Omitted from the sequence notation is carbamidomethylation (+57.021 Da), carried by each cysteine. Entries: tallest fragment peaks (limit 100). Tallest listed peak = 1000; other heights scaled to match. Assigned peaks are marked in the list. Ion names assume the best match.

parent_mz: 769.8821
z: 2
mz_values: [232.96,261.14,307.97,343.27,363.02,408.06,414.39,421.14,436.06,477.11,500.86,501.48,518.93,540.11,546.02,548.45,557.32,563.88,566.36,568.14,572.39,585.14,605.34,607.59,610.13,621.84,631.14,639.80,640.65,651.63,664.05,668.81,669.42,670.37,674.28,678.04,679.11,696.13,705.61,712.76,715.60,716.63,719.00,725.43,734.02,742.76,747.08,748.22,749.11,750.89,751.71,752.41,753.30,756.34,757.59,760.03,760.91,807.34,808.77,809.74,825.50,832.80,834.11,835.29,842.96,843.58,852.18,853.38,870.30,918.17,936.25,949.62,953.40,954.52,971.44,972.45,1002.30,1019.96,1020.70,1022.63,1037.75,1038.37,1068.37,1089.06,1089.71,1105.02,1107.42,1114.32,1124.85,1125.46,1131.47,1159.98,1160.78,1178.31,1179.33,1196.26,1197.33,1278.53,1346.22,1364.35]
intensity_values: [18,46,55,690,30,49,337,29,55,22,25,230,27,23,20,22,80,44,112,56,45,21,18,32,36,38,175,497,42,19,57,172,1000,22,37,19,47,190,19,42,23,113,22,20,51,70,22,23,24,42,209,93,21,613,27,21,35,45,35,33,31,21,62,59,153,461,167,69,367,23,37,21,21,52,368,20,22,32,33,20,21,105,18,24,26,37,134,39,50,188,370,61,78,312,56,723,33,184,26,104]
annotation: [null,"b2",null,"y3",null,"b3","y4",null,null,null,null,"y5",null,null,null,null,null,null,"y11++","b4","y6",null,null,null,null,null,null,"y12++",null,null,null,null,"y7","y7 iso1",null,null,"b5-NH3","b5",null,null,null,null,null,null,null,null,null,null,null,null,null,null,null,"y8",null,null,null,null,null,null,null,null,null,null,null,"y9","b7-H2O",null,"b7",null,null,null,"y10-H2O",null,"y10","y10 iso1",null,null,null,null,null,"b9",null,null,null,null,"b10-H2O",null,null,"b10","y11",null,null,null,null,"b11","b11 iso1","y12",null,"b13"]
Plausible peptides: {"FLFCQSSPASAPAR": 0.99}
Modified residues: only the fixed ones; Formula: C68H103N19O20S; Bond coverage: 11 of 13; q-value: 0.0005; Observed mass: 1537.750 Da; Residues the ladder does not order: F1-L2, P12-A13

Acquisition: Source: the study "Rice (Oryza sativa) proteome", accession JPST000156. Organism of origin: Oryza sativa. Sample conditions: material: undifferentiated cultured cells; extract: tryptic digest; fraction: IEF fraction 5. Protease: trypsin. Spectra were acquired on LTQ Orbitrap. Low-resolution MS/MS; allow 0.5 m/z on fragment masses.